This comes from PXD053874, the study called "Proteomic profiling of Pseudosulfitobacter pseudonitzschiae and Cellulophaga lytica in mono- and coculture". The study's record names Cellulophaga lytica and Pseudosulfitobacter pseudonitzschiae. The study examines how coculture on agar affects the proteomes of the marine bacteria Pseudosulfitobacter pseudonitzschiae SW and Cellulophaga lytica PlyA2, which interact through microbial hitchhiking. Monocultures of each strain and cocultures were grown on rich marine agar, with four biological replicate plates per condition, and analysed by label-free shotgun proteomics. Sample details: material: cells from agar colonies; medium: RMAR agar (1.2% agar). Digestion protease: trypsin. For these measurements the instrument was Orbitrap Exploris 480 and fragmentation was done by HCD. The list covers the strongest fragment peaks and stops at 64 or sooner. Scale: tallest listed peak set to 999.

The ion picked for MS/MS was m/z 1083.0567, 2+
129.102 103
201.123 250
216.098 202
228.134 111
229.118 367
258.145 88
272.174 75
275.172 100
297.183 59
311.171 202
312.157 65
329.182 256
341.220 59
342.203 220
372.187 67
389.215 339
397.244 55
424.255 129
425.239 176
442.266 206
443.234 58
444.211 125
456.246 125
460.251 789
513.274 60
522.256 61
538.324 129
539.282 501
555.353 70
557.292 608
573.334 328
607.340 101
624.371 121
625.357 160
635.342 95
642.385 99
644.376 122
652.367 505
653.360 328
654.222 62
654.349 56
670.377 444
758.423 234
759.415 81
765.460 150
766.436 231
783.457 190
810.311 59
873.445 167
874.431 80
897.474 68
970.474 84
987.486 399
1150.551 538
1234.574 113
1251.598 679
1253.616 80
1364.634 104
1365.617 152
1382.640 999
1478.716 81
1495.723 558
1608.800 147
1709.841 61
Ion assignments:
129.102 y1-H2O+
201.123 a2+
216.098 internal NT
228.134 internal LN
229.118 b2+
258.145 y2-NH3+
275.172 y2+
311.171 internal LNT-H2O
329.182 internal LNT
341.220 internal ILN
342.203 b3+
372.187 y3-NH3+
389.215 y3+
442.266 internal ILNT
456.246 b4+
460.251 y4+
539.282 b5-H2O+
557.292 b5+
573.334 y5+
642.385 a6+
644.376 y6+
652.367 b6-H2O+
670.377 b6+
758.423 y7+
766.436 b7-NH3+
783.457 b7+
873.445 y8+
897.474 b8-NH3+
987.486 y9+
1150.551 y10+
1234.574 y11-NH3+
1251.598 y11+
1364.634 y12-H2O+
1365.617 y12-NH3+
1382.640 y12+
1495.723 y13+
1608.800 y14+
1709.841 y15+
Best candidate: DILNTLIMTYNDNAIANQK - 99%
Share of listed intensity explained: 80%
Backbone bonds with an ion: 16 of 18
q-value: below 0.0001
From protein: non-specific protein-tyrosine kinase (Celly_2644, F0R9W6)
Position in protein: 238-256
Precursor neutral mass: 2164.099 Da
Order not shown by the fragments: D1-I2, Q18-K19